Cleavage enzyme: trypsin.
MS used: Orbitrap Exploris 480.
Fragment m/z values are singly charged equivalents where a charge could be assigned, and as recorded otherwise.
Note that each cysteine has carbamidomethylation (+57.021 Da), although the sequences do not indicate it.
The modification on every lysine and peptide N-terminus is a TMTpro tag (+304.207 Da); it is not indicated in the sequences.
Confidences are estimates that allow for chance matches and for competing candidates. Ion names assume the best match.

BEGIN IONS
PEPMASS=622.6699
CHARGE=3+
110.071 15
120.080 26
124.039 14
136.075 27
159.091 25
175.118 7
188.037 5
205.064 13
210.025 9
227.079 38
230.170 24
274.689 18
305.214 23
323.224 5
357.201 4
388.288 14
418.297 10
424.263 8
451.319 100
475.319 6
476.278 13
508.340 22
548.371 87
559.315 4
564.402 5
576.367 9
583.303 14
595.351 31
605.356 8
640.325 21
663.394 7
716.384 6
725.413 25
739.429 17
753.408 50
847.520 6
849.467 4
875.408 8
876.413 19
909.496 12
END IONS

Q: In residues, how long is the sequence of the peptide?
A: Peptide length = 11 residues.

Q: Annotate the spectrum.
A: [(451.319, "y(1)+"), (548.371, "y(2)+"), (274.689, "y(2)++"), (663.394, "y(3)+"), (583.303, "b(2)+"), (640.325, "b(3)+"), (753.408, "b(4)+"), (909.496, "b(6)+"), (725.413, "a(4)+"), (205.064, "internal GM[Oxidation]"), (120.080, "imm F"), (136.075, "imm Y"), (305.214, "whole tag")]

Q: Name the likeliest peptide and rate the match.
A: YDGLVGM[Oxidation]FDPK
Certainty: 99%
Runners-up: none found

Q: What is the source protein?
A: Histidine--tRNA ligase, cytoplasmic (Hars1, Q4QQV4), residues 363 to 373.

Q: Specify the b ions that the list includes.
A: b2, b3, b4 and b6.

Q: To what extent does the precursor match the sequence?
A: The theoretical value, m/z 622.6703, yields a relative error of -0.6 ppm.

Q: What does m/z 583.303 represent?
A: m/z: 583.303 | Ion: b(2)+ | Description: the first 2 residues (YD), charge 1+